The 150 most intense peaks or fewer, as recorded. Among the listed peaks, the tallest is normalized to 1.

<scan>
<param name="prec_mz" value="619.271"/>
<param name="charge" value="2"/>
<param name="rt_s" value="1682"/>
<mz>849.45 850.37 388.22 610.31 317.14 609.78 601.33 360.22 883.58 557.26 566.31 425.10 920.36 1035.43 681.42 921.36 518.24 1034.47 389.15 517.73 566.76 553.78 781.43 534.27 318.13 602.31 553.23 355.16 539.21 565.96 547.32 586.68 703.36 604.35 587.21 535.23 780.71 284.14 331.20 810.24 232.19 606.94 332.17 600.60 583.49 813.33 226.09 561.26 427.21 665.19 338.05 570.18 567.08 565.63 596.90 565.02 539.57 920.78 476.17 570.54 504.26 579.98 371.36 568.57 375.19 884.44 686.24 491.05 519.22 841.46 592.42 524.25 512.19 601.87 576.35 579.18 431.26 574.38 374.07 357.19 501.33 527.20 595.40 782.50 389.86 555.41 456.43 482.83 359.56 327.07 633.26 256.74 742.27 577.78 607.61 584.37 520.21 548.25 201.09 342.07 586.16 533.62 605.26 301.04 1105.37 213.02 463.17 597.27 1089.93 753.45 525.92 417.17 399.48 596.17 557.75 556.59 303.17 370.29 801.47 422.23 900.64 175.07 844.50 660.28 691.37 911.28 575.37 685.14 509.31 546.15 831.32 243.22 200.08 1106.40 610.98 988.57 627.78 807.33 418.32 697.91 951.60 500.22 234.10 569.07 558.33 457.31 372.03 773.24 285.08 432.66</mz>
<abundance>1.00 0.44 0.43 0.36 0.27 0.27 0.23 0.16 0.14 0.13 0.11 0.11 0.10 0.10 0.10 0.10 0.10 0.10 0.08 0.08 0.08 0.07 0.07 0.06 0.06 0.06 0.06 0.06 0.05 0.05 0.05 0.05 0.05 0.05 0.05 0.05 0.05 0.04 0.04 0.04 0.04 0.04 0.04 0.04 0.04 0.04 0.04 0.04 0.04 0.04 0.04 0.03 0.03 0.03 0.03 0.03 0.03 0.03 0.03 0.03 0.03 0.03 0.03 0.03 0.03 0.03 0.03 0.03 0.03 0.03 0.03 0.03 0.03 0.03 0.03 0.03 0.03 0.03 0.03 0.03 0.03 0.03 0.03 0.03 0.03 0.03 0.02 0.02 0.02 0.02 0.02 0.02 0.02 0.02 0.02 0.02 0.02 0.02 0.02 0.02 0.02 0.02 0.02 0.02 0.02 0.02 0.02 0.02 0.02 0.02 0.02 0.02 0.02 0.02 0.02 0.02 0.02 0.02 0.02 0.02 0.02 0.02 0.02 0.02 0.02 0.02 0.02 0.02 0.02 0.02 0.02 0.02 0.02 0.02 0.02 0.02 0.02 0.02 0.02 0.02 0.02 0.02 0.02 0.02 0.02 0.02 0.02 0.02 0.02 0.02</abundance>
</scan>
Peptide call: (pyro)-QSQTEQQSYR, fair; MANAPSMSEGNK isolated at M+1, speculative
Precursor neutral mass: 1236.527 Da
Peak identities (first sequence):
- 175.07: y(1)
- 425.10: y(3)
- 553.23: y(4)
- 681.42: y(5)
- 327.07: b(3)
- 557.26: b(5)
- 813.33: b(7)
- 539.21: b(5)-H2O
- 1035.43: a(9)
- 610.31: prec-H2O²⁺

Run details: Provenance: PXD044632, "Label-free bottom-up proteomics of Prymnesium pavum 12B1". Source species: Prymnesium parvum. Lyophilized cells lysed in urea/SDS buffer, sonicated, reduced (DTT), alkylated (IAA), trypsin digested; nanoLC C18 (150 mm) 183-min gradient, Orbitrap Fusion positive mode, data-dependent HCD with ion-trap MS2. Conditions of this sample: strain: 12B1; material: lyophilized cell pellet; extract: tryptic peptides (urea/SDS lysate). Peptides were produced with trypsin as the protease. Precursors were fragmented using CID; instrument: Orbitrap Fusion. Fragment m/z values are accurate only to about 0.5.